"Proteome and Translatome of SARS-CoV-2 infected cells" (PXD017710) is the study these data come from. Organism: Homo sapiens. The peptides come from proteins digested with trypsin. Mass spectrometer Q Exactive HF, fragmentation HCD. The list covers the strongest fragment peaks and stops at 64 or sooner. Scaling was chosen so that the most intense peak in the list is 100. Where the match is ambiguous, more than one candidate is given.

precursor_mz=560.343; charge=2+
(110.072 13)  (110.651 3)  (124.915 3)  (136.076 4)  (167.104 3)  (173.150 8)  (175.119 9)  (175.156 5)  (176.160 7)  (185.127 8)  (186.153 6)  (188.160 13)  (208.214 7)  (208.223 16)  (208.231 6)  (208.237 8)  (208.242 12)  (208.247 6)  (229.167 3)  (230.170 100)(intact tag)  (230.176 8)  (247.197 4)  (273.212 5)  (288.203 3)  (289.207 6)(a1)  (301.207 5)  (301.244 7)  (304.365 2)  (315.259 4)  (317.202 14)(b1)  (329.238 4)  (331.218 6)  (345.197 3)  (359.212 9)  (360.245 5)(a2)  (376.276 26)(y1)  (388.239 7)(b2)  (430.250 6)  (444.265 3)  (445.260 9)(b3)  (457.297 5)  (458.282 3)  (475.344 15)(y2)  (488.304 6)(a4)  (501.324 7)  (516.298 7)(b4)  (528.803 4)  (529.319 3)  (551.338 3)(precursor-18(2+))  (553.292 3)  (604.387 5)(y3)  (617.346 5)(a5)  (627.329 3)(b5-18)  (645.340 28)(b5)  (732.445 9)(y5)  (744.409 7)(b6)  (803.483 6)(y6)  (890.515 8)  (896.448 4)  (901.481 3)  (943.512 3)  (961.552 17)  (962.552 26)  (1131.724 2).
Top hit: (+229.16)-SAGAEVK(+229.16) (prob. 99%)
Modifications: a TMT 6/10/11-plex tag on the N-terminus and a TMT 6/10/11-plex tag on K7; Share of listed intensity explained: 47%; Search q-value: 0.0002; Residues whose order the peaks leave open: none